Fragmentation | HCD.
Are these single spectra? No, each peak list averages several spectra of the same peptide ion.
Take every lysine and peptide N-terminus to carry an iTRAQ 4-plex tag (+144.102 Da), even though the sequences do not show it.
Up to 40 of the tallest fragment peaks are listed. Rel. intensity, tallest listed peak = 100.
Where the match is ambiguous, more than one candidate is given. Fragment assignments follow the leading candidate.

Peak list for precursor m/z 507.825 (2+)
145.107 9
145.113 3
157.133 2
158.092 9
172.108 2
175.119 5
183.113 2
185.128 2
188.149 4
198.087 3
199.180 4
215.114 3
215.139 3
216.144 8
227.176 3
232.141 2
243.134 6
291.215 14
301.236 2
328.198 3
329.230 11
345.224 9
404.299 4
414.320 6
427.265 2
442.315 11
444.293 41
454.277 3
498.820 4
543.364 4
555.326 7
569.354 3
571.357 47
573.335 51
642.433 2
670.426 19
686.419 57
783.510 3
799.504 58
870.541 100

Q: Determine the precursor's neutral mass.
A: With 1.00728 as the proton mass, (m/z − 1.00728) × 2 = 1013.635 Da.

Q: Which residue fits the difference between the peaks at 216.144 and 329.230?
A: The residue mass of leucine or isoleucine (L/I) is 113.084, which matches the gap of 113.086.

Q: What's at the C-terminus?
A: R, arginine.

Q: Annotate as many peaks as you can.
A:
  799.50 y7+
  686.42 y6+
  573.34 y5+
  571.36 b4+
  444.29 y4+
  670.43 b5+
  442.32 b3+
  329.23 b2+
  158.09 y1-NH3+
  145.11 tag ion
  345.22 y3+
  216.14 b1+
  555.33 y5-H2O+
  414.32 a3+
  243.13 internal-LE
  175.12 y1+
  199.18 internal-LL-CO
  498.82 precursor-H2O++
  543.36 a4+
  188.15 a1+
  328.20 y3-NH3+
  215.11 y2-NH3+
  215.14 internal-LE-CO
  227.18 internal-LL
  783.51 b6+
  232.14 y2+
  427.27 y4-NH3+
  642.43 a5+
  301.24 a2+

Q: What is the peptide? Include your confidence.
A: ALLEVLGR - 0.99

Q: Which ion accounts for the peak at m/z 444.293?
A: The m/z 444.293 peak is y4+, meaning the last 4 residues (VLGR), charge 1+.

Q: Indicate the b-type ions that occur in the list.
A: b1, b2, b3, b4, b5 and b6.

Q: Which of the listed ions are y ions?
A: y1, y2, y3, y4, y5, y6 and y7.